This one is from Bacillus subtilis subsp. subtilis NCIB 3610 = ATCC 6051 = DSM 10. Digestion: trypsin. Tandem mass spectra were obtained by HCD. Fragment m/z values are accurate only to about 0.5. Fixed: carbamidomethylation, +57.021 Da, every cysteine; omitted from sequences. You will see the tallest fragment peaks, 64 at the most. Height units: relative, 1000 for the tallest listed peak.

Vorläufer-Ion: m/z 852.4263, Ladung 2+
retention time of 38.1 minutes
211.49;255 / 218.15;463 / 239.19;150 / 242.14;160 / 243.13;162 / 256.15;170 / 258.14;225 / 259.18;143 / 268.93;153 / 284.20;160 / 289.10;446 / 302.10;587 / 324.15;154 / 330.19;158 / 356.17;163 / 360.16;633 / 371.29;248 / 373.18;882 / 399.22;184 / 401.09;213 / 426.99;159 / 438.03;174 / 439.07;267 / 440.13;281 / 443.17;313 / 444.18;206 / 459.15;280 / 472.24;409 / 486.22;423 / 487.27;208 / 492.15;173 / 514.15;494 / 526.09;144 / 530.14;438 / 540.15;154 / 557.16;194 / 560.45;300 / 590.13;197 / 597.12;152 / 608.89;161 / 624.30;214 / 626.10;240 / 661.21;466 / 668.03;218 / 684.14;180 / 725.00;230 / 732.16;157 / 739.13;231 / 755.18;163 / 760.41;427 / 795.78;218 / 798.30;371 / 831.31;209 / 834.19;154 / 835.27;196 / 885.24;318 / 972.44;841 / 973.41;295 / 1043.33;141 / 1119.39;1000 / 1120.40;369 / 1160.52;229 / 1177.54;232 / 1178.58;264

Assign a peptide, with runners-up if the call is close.
IAADDVFSSHMAVAAAK
Conf.: confident, 99%

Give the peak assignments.
y2 = 218.15; b3 = 256.15; y3 = 289.10; y4 = 360.16; b4 = 371.29; y9++ = 443.17; y5 = 459.15; b5 = 486.22; y6 = 530.14; a6 = 557.16; y11++ = 560.45; y7 = 661.21; y14++ = 725.00; b7 = 732.16; y15++ = 760.41; y16++ = 795.78; y8 = 798.30; y9 = 885.24; y10 = 972.44; y10 M+1 = 973.41; b10 = 1043.33; y11 = 1119.39; y11 M+1 = 1120.40

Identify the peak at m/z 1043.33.
m/z 1043.33 = b10; the first 10 residues (IAADDVFSSH), charge 1+.

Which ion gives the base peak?
For m/z 1119.39, the assignment is y11: the last 11 residues (FSSHMAVAAAK), charge 1+.

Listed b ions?
b3, b4, b5, b7 and b10.